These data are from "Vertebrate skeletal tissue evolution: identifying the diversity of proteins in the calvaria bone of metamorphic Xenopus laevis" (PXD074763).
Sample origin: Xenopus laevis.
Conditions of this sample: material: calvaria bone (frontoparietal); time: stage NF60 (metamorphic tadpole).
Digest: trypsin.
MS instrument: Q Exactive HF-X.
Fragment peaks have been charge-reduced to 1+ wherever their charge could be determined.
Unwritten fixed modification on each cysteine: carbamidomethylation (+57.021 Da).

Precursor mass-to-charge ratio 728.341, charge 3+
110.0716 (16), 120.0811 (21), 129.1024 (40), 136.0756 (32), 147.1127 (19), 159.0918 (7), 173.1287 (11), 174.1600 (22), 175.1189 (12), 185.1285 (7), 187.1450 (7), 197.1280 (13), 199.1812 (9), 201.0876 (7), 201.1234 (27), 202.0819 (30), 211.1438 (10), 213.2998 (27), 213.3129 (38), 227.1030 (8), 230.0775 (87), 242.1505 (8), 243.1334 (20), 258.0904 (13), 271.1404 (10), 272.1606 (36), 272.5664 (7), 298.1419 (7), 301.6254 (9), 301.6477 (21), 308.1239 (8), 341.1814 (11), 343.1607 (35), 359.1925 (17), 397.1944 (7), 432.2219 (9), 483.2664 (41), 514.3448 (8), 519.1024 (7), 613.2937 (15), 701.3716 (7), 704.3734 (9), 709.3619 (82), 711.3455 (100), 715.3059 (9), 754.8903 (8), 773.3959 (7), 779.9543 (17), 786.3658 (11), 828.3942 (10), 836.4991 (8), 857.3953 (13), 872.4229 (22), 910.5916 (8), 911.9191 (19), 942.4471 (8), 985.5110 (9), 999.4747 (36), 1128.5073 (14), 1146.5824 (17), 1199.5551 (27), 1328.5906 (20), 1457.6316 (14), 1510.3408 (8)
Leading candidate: NDLQAALEEAEGSLEHEEAK
Reliability: high, 99%
Modified residues: none
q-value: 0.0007
Order not shown by the fragments: N1-D2, Q4-A6, L14-A19
Fragment assignments:
| m/z | ion |
|---|---|
| 110.07 | imm. H |
| 129.10 | y1-H2O |
| 147.11 | y1 |
| 201.12 | y2-NH3 |
| 202.08 | a2 |
| 230.08 | b2 |
| 271.14 | internal-QAA |
| 298.14 | y5-H2O++ |
| 343.16 | b3 |
| 613.29 | b6 |
| 709.36 | b7-NH3 |
| 911.92 | y17-H2O++ |
| 942.45 | y8 |
| 999.47 | y9 |
| 1128.51 | y10 |
| 1199.56 | y11 |
| 1328.59 | b13 |
| 1457.63 | y13 |